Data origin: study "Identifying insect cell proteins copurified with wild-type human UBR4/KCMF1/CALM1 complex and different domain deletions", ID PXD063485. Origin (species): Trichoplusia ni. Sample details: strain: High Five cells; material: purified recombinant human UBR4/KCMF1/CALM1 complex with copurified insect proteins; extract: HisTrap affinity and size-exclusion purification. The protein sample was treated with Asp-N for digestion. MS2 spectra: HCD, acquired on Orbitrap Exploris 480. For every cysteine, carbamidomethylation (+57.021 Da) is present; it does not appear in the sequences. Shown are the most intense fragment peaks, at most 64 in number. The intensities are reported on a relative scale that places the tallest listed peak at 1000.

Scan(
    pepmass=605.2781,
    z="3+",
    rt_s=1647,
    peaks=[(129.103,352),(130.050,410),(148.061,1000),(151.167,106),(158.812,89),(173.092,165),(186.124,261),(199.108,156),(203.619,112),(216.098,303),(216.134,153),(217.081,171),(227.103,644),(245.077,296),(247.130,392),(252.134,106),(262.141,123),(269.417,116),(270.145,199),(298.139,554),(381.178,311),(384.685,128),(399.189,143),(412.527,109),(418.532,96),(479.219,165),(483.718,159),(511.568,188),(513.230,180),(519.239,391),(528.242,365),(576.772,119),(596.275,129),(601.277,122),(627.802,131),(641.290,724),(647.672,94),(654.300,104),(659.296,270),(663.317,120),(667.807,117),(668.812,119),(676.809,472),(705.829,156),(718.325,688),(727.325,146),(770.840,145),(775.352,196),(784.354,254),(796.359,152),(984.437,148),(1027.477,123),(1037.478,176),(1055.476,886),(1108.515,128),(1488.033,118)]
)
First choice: DESKAQHSTAPEATNVE (0.99)
Molecular formula: C73H116N22O32
Theoretical neutral mass: 1812.8126 Da
Error: -0.1 ppm
Share of listed intensity explained: 74%
Cleavages seen: 11 of 16
Precursor neutral mass: 1812.812 Da
Order not shown by the fragments: D1-E2, S3-Q6, S8-T9
Ions assigned: 148.061 [y1], 247.130 [y2], 245.077 [b2], 659.296 [b6], 796.359 [b7], 984.437 [b9], 1055.476 [b10], 528.242 [b10++], 576.772 [b11++], 641.290 [b12++], 676.809 [b13++], 727.325 [b14++], 784.354 [b15++], 130.050 [y1-H2O], 668.812 [y13-H2O++], 513.230 [b5-H2O], 483.718 [b9-H2O++], 519.239 [b10-H2O++], 667.807 [b13-H2O++], 718.325 [b14-H2O++], 775.352 [b15-H2O++], 217.081 [a2], 1027.477 [a10], 173.092 [internal TA], 199.108 [internal PE-CO], 216.098 [internal TN], 216.134 [internal SK], 227.103 [internal PE], 252.134 [internal TAP-H2O], 270.145 [internal TAP], 298.139 [internal APE], 399.189 [internal TAPE]